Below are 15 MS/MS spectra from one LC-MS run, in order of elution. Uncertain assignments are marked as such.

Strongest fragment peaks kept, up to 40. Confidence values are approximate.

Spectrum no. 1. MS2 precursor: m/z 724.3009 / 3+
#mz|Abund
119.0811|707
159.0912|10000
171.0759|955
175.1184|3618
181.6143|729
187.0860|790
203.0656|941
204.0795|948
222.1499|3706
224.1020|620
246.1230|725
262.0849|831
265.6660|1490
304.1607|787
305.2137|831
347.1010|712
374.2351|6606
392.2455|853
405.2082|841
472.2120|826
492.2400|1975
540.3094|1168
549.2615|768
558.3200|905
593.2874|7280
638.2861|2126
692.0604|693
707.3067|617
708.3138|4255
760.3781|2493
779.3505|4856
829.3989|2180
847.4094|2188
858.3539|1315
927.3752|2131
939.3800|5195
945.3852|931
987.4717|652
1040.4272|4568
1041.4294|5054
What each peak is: 159.09: immonium W | 175.12: y1 | 203.07: internal SD | 262.08: internal TC(+57.02) | 304.16: y2 | 305.21: intact tag | 347.10: internal C(+57.02)AD | 405.21: y3 | 472.21: b1 | 492.24: y4 | 558.32: b3-H3PO4 | 593.29: y5 | 638.29: b3-H2O | 708.31: y6 | 760.38: b5-H3PO4 | 779.35: y7 | 847.41: b6-H3PO4 | 858.35: b5 | 927.38: b6-H2O | 939.38: y8 | 945.39: b6 | 1040.43: y9 | 1041.43: y9 13C
Interpretation: (+304.21)-S(+79.97)PSSDSWTC(+57.02)ADTSTER
Conf.: 95%
Precursor mass error: -1.7 ppm

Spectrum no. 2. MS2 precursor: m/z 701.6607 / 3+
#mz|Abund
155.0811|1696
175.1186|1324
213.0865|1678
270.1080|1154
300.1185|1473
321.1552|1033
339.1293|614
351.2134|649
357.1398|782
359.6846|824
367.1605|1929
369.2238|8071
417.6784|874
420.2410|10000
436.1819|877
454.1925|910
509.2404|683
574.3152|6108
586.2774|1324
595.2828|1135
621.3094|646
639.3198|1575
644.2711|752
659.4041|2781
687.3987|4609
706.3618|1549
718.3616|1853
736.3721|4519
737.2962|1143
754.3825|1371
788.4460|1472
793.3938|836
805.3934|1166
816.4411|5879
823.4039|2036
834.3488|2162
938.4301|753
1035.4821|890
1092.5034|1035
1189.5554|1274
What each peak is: 155.08: internal PG | 175.12: y1 | 213.09: internal PD | 270.11: internal GPD | 300.12: internal PDS | 351.21: y3-H2O | 357.14: internal GPDS | 367.16: internal PGPD | 369.22: y3 | 417.68: y8^2 | 420.24: b1 | 454.19: internal PGPDS | 574.32: b3 | 595.28: y13-H3PO4^2 | 639.32: y7-H3PO4 | 644.27: y13^2 | 659.40: a4 | 687.40: b4 | 736.37: y8-H3PO4 | 737.30: y7 | 788.45: a5 | 816.44: b5 | 823.40: y9-H3PO4 | 834.35: y8 | 938.43: y10-H3PO4 | 1035.48: y11-H3PO4 | 1092.50: y12-H3PO4 | 1189.56: y13-H3PO4
Interpretation: (+304.21)-DPGLEPGPDSPGGSS(+79.97)PPR
Conf.: 85%
Not ruled out: (+304.21)-DPGLEPGPDSPGGS(+79.97)SPPR - 10%
Precursor mass error: -1.9 ppm

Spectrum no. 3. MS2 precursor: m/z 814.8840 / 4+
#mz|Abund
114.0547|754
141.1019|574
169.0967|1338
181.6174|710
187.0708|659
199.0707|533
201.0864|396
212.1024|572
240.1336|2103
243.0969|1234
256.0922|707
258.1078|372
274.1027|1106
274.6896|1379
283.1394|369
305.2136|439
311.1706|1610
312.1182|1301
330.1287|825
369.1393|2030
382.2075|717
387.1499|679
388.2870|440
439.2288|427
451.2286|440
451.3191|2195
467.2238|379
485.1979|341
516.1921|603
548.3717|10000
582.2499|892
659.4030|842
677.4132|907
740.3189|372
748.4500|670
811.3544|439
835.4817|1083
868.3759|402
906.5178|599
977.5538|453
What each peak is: 114.05: b1 | 141.10: internal AP-CO | 169.10: internal AP | 187.07: internal GE | 201.09: internal AE | 212.10: internal GGP | 240.13: internal APA | 243.10: b2 | 256.09: internal ESG-H2O | 258.11: internal GAE | 274.10: internal ESG | 274.69: y2^2 | 305.21: intact tag | 311.17: internal APAA | 312.12: b3-H2O | 330.13: b3 | 369.14: b4-H2O | 382.21: internal PAAAA | 387.15: b4 | 451.32: y1 | 467.22: internal PPGSQ | 485.20: internal PGSQD | 516.19: b5 | 548.37: y2 | 582.25: internal PPGSQD | 659.40: y3-H2O | 677.41: y3 | 748.45: y4 | 835.48: y5 | 906.52: y6 | 977.55: y7
Interpretation: (+42.01)-AESGESGGPPGSQDSAAGAEGAGAPAAAASAEPK(+304.21)
Conf.: 90%
Precursor mass error: -0.6 ppm

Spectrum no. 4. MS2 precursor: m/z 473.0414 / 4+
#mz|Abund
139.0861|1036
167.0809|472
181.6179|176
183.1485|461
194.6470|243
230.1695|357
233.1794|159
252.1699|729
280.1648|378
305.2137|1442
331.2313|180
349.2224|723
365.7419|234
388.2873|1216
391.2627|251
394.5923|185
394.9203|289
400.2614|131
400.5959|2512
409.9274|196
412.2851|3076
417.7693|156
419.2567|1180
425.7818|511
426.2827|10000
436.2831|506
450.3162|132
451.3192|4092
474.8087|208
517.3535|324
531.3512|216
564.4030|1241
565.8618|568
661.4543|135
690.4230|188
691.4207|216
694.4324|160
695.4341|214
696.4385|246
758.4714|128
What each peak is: 305.21: intact tag | 331.23: y3^2 | 365.74: y4-H3PO4^2 | 391.26: a1 | 417.77: b2-NH3^2 | 419.26: b1 | 426.28: b2^2 | 451.32: y1 | 474.81: b3^2 | 531.35: b4^2 | 564.40: y2 | 565.86: b5-H3PO4^2 | 661.45: y3
Interpretation: (+304.21)-NK(+304.21)PLS(+79.97)PIK(+304.21)
Conf.: 99%
Precursor mass error: -0.2 ppm

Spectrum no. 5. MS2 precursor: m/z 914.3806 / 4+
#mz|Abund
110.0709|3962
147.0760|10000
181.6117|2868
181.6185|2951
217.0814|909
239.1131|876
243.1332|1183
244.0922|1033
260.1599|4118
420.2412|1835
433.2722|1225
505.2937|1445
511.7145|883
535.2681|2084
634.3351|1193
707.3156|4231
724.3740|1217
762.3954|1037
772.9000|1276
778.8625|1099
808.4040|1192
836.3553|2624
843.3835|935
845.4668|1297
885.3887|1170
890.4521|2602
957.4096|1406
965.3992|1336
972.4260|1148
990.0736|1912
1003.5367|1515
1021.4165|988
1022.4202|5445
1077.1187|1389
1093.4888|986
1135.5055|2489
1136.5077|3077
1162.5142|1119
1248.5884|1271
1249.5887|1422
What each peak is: 110.07: immonium H | 147.08: y1 | 217.08: internal DT | 239.11: internal TH | 243.13: y2-NH3 | 244.09: internal QD | 260.16: y2 | 420.24: b1 | 535.27: b2 | 707.32: b4 | 836.36: b5 | 965.40: b6 | 1022.42: b7 | 1135.51: b8 | 1136.51: b8 13C | 1248.59: b9 | 1249.59: b9 13C
Interpretation: (+304.21)-DDGDEEGLLTHS(+79.97)EEELEHSQDTDADDGALQ
Conf.: 30%
Not ruled out: (+304.21)-DDGDEEGLLTHSEEELEHS(+79.97)QDTDADDGALQ - 30%; (+304.21)-DDGDEEGLLTHSEEELEHSQDT(+79.97)DADDGALQ - 15%; (+304.21)-DDGDEEGLLT(+79.97)HSEEELEHSQDTDADDGALQ - 10%

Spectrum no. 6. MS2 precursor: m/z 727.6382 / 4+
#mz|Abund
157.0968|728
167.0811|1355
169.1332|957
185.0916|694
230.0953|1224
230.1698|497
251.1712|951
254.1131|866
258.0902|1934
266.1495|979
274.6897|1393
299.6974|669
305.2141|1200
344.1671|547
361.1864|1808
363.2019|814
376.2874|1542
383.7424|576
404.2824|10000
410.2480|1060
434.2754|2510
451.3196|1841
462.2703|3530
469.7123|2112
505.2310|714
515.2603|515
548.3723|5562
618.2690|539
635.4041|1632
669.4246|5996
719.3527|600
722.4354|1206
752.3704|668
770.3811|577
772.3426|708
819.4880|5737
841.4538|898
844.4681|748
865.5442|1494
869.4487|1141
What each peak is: 157.10: internal PS-CO | 167.08: internal PS-H2O | 185.09: internal PS | 230.10: internal PC(+57.02)-CO | 258.09: internal PC(+57.02) | 266.15: internal PPA | 274.69: y2^2 | 305.21: intact tag | 363.20: internal PPAP | 376.29: a1 | 404.28: b1 | 410.25: y5^2 | 451.32: y1 | 462.27: internal PPAPV | 548.37: y2 | 635.40: y3 | 669.42: b4 | 722.44: y4 | 819.49: y5 | 844.47: y15-H3PO4^2 | 865.54: b6
Interpretation: (+304.21)-VPPAPVPC(+57.02)PPPS(+79.97)PGPSAVPSSPK(+304.21)
Conf.: 70%
Not ruled out: (+304.21)-VPPAPVPC(+57.02)PPPSPGPS(+79.97)AVPSSPK(+304.21) - 20%

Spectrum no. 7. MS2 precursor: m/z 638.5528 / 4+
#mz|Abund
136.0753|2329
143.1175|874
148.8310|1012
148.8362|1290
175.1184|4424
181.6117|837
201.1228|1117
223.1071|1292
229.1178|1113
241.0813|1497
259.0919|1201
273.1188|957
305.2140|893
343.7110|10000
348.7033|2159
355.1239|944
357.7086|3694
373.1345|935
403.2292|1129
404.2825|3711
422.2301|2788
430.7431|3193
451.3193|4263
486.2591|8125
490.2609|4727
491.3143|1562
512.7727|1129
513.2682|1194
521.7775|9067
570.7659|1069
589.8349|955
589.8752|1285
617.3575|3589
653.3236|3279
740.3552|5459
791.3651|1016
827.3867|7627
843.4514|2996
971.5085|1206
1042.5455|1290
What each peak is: 136.08: immonium Y | 175.12: y1 | 201.12: internal LS | 229.12: internal VE | 241.08: internal EE-H2O | 259.09: internal EE | 273.12: y2-NH3 | 305.21: intact tag | 355.12: internal EEN-H2O | 373.13: internal EEN | 403.23: y3 | 404.28: b1 | 490.26: y4 | 491.31: b2 | 617.36: b4-H3PO4 | 653.32: y5 | 740.36: y6 | 827.39: y7 | 843.45: b6-H3PO4 | 971.51: b7-H3PO4 | 1042.55: b8-H3PO4
Interpretation: (+304.21)-VSGS(+79.97)PEQAVEENLSSYSLDR
Conf.: 99%
Precursor mass error: +0.4 ppm

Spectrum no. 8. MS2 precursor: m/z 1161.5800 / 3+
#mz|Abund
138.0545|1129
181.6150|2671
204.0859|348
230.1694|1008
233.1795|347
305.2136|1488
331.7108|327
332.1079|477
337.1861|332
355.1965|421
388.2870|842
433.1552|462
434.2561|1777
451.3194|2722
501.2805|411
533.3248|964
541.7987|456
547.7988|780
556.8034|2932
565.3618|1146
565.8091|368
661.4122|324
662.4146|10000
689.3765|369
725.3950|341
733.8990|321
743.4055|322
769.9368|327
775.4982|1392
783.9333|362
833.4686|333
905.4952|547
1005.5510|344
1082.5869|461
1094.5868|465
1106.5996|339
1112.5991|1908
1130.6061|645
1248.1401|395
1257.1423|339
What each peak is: 305.21: intact tag | 331.71: y3^2 | 332.11: internal SED | 355.20: internal PGLS | 433.16: internal TSED | 434.26: b1 | 451.32: y1 | 501.28: y6-H2O^2 | 533.32: b2 | 565.36: y2 | 565.81: b8-H3PO4^2 | 662.41: y3 | 689.38: b4-H3PO4 | 775.50: y4 | 1106.60: y7 | 1130.61: b8-H3PO4
Interpretation: (+304.21)-EVSS(+79.97)RPSTPGLSVVSGIS(+79.97)ATSEDIPNK(+304.21)
Conf.: 10%
Not ruled out: (+304.21)-EVSS(+79.97)RPSTPGLSVVS(+79.97)GISATSEDIPNK(+304.21) - 10%; (+304.21)-EVSS(+79.97)RPSTPGLS(+79.97)VVSGISATSEDIPNK(+304.21) - 10%; (+304.21)-EVSSRPST(+79.97)PGLSVVSGIS(+79.97)ATSEDIPNK(+304.21) - 5%

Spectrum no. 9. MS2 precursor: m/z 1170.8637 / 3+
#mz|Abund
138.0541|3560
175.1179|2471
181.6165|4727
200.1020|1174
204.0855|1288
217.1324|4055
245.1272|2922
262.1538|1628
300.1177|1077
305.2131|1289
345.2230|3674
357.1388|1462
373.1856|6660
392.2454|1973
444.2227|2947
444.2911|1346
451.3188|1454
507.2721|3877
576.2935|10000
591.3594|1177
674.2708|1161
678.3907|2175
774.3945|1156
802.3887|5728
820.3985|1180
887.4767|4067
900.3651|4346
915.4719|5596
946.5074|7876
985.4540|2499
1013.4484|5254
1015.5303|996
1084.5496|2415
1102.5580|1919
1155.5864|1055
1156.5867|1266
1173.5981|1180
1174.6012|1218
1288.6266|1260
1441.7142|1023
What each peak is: 175.12: y1 | 200.10: internal QA | 217.13: internal PF-CO | 245.13: internal PF | 300.12: internal PSD | 305.21: intact tag | 345.22: y3 | 357.14: internal GPSD | 373.19: internal PFQ | 392.25: b1 | 444.22: internal PFQA | 444.29: y4 | 507.27: b2 | 576.29: b3-H3PO4 | 591.36: y5 | 674.27: b3 | 678.39: y6 | 802.39: b5-H3PO4 | 900.37: b5 | 915.47: b6-H3PO4 | 946.51: y9 | 985.45: a6 | 1013.45: b6 | 1015.53: y10-H3PO4 | 1102.56: y11-H3PO4 | 1173.60: y12-H3PO4 | 1174.60: y12-H3PO4 13C | 1288.63: y13-H3PO4
Interpretation: (+304.21)-SDS(+79.97)PEIPFQAAAGPSDGLDASS(+79.97)PGNSFVGLR
Conf.: 95%
Precursor mass error: -0.6 ppm

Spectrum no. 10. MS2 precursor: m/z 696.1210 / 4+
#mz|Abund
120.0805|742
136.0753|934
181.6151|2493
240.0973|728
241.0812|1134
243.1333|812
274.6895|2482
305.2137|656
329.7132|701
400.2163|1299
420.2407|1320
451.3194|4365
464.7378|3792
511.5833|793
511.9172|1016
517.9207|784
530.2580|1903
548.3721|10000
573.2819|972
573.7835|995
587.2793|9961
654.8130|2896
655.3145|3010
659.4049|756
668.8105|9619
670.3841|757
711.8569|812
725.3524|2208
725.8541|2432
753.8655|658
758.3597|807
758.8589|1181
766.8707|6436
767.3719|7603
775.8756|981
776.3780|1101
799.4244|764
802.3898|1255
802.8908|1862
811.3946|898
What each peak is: 136.08: immonium Y | 243.13: internal IE | 274.69: y2^2 | 305.21: intact tag | 400.22: b4^2 | 420.24: b1 | 451.32: y1 | 464.74: b5^2 | 530.26: b6^2 | 548.37: y2 | 587.28: b7^2 | 659.40: y3-NH3 | 668.81: b8^2 | 670.38: b3 | 725.35: b9^2 | 725.85: b9^2 13C | 766.87: b10-H2O^2 | 767.37: b10-H2O^2 13C | 775.88: b10^2 | 776.38: b10^2 13C | 799.42: b4 | 802.39: b11-H2O^2 | 802.89: b11-H2O^2 13C | 811.39: b11^2
Interpretation: (+304.21)-DLHEEMNYITAIIEEQPK(+304.21)
Conf.: 99%
Precursor mass error: -0.1 ppm

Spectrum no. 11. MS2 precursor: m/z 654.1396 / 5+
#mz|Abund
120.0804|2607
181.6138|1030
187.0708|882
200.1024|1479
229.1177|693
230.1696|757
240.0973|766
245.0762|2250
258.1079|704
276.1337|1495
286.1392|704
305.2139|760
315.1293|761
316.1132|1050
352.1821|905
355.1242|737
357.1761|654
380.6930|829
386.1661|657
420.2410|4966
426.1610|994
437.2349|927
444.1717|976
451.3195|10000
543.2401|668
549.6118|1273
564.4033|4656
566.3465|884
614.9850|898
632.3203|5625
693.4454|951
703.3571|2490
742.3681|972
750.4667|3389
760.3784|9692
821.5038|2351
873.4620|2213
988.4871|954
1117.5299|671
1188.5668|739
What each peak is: 120.08: immonium F | 187.07: internal DA | 200.10: internal AQ | 229.12: internal ID | 240.10: internal EQ-H2O | 245.08: internal DE | 258.11: internal EQ | 276.13: internal FQ | 286.14: internal GID | 305.21: intact tag | 315.13: internal QDA | 316.11: internal DEA | 357.18: internal QVE | 386.17: internal DAQA | 420.24: b1 | 444.17: internal DEAQ | 451.32: y1 | 564.40: y2 | 632.32: b3 | 693.45: y3 | 703.36: b4 | 742.37: b5-H2O | 750.47: y4 | 760.38: b5 | 821.50: y5 | 873.46: b6 | 988.49: b7 | 1117.53: b8 | 1188.57: b9
Interpretation: (+304.21)-DPDAGIDEAQVEQDAQALFQAGELK(+304.21)
Conf.: 99%
Precursor mass error: +0.5 ppm

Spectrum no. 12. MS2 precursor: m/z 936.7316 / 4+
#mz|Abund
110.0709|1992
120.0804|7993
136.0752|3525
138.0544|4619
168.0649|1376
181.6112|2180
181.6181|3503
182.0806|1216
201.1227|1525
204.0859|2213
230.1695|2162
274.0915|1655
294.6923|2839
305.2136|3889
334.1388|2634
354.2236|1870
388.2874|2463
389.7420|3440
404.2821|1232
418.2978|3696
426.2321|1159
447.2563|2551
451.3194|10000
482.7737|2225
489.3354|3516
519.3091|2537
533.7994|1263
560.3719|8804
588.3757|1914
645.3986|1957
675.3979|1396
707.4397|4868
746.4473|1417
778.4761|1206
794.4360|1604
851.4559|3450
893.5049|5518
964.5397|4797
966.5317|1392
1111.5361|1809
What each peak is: 110.07: immonium H | 120.08: immonium F | 294.69: y2^2 | 305.21: intact tag | 334.14: internal FAD | 418.30: b1 | 451.32: y1 | 489.34: b2 | 560.37: b3 | 588.38: y2 | 645.40: y3 | 707.44: b4 | 778.48: b5 | 893.50: b6 | 964.54: b7
Interpretation: (+304.21)-LAAFADALEFADEEK(+304.21)ESPVEFT(+79.97)GHK(+304.21)
Conf.: 50%
Not ruled out: (+304.21)-LAAFADALEFADEEK(+304.21)ES(+79.97)PVEFTGHK(+304.21) - 40%

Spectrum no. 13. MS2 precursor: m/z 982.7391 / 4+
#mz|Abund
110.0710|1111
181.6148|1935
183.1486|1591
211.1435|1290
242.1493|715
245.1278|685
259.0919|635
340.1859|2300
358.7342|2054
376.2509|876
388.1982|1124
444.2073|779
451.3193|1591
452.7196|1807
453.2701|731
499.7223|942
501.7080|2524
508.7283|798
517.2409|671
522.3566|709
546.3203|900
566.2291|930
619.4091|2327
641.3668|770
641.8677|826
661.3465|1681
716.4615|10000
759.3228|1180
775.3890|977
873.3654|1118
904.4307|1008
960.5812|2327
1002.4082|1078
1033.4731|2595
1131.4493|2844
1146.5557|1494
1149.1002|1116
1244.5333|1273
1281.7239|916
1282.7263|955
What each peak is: 110.07: immonium H | 183.15: internal PL-CO | 211.14: internal PL | 242.15: internal LQ | 245.13: internal FP | 259.09: internal EE | 340.19: internal PLE | 358.73: y4^2 | 376.25: b1 | 451.32: y1 | 453.27: internal PLEL | 522.36: y2 | 546.32: b3-H3PO4 | 619.41: y3 | 641.37: y9^2 | 641.87: y9^2 13C | 661.35: b4-H3PO4 | 716.46: y4 | 759.32: b4 | 775.39: b5-H3PO4 | 873.37: b5 | 904.43: b6-H3PO4 | 960.58: y6 | 1002.41: b6 | 1033.47: b7-H3PO4 | 1131.45: b7 | 1146.56: b8-H3PO4 | 1244.53: b8 | 1281.72: y9 | 1282.73: y9 13C
Interpretation: (+304.21)-AS(+79.97)TDNEELLQFPLELC(+57.02)SDSLPSHPFPPAK(+304.21)
Conf.: 55%
Not ruled out: (+304.21)-AST(+79.97)DNEELLQFPLELC(+57.02)SDSLPSHPFPPAK(+304.21) - 35%

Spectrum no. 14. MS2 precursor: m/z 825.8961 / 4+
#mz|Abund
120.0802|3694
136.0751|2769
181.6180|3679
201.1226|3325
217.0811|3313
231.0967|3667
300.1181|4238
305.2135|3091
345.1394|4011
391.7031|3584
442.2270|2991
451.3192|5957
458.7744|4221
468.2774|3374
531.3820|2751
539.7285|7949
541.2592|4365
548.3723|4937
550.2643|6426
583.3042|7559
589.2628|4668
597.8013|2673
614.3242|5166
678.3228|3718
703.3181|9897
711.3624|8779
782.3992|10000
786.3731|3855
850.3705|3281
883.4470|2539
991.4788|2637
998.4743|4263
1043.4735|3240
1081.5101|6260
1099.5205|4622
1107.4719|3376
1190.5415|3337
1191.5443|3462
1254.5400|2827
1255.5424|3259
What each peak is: 120.08: immonium F | 136.08: immonium Y | 305.21: intact tag | 345.14: internal TEN | 468.28: b1 | 550.26: y4 | 583.30: b2 | 614.32: y6-CH4SO | 678.32: y6 | 711.36: b3 | 782.40: b4 | 786.37: y8-CH4SO | 850.37: y8 | 883.45: b5 | 998.47: b6 | 1081.51: b7-H2O | 1099.52: b7 | 1107.47: y11-CH4SO | 1254.54: y12-CH4SO | 1255.54: y12-CH4SO 13C
Interpretation: (+304.21)-YDQATDTILTVTENIFSSM(+15.99)GDAGEM(+15.99)VR
Conf.: 90%
Precursor mass error: +1.7 ppm

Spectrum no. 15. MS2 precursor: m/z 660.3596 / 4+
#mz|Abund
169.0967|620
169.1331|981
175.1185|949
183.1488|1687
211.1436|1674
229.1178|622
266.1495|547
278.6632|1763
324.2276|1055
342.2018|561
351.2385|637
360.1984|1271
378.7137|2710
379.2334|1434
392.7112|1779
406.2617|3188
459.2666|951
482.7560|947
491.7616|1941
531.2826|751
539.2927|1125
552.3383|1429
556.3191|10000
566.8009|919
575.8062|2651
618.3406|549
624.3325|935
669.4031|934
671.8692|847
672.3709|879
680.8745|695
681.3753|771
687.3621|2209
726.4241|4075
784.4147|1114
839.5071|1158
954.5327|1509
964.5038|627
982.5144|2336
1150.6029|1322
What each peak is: 169.10: internal PA | 175.12: y1 | 183.15: internal PL-CO | 211.14: internal PL | 229.12: internal LD | 266.15: internal PAP | 278.66: y5^2 | 324.23: internal PLL | 342.20: internal LLD | 360.20: y3 | 379.23: internal PAPL | 406.26: b1 | 459.27: y4 | 539.29: y5-NH3 | 552.34: internal PLLLD | 556.32: y5 | 618.34: b3 | 669.40: y6 | 687.36: b4-H3PO4 | 726.42: y7 | 784.41: b5-H3PO4 | 839.51: y8 | 954.53: y9 | 982.51: b7-H3PO4 | 1150.60: b9-H3PO4
Interpretation: (+304.21)-TPDS(+79.97)PPTPAPLLLDLGIPVGQR
Conf.: 98%
Precursor mass error: -0.4 ppm

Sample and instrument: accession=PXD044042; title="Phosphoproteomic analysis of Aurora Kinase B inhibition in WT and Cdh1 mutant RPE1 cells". This one is from Homo sapiens. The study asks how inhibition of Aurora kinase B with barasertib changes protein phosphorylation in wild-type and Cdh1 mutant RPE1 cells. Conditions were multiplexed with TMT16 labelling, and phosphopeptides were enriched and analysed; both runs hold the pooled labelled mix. Sample details: strain: RPE1; material: cells; tmt mix: wild type and Cdh1 mutant, barasertib and untreated. Protein cleavage by trypsin. MS/MS on Orbitrap Eclipse, fragmentation by HCD.